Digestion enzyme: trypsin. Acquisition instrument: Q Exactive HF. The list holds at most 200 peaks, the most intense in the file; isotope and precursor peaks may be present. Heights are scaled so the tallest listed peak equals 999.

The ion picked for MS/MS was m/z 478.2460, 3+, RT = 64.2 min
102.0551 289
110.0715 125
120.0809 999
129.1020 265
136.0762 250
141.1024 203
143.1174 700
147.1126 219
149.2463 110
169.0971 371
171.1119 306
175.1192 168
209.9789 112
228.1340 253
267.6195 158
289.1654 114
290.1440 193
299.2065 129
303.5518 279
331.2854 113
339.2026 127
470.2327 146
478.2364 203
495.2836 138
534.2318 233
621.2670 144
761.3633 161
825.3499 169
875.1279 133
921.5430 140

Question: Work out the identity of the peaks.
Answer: Imm-F = 120.0809, a2 = 143.1174, internal-PA = 169.0971, b2 = 171.1119, b3 = 228.1340, y4 = 534.2318, internal-PA-CO = 141.1024, y2 = 290.1440, y7 = 825.3499, y1 = 175.1192, y4++ = 267.6195, y4-CH4SO = 470.2327, y5 = 621.2670, b6 = 495.2836, internal-PALG = 339.2026

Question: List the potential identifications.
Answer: AVGVPALGFSPM[Oxidation]N[Deamidated]R
Chance of being right: 95%

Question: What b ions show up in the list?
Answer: b2, b3 and b6.